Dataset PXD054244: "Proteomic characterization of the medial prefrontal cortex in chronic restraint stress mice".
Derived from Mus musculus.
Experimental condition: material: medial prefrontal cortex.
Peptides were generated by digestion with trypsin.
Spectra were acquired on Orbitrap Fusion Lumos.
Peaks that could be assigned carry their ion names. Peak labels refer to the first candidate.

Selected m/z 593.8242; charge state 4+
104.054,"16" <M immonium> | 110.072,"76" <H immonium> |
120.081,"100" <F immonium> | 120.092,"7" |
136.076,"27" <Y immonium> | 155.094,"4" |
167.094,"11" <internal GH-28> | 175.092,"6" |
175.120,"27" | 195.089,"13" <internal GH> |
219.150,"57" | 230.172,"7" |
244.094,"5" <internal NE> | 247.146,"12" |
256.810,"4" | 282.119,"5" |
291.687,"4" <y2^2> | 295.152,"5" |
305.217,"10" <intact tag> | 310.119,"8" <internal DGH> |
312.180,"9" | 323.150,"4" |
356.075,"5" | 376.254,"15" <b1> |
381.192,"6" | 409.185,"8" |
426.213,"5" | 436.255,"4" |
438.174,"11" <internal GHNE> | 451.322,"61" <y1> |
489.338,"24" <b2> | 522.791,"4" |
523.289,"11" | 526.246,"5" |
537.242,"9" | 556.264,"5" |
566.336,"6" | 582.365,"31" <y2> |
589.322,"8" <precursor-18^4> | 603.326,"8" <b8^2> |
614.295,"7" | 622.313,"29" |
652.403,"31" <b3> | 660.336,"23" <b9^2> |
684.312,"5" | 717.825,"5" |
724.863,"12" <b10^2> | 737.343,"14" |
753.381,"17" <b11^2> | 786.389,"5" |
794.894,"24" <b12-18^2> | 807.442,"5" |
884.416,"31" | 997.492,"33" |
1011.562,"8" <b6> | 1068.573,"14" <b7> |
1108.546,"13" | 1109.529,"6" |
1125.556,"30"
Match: [TMTpro]-AIYPFDGHNEGTLAMK[TMTpro] (99%)
Modifications: a TMTpro tag on the N-terminus and a TMTpro tag on K16
Formula: C95[13C]14H168N22[15N]4O30S
Calculated mass: 2371.2491 Da
Protein match: Formin-binding protein 1-like (Fnbp1l, Q8K012)
Residues: 545-560
Species: Mus musculus
Observed mass: 2371.268 Da
Residues the ladder does not order: P4-D6, T12-A14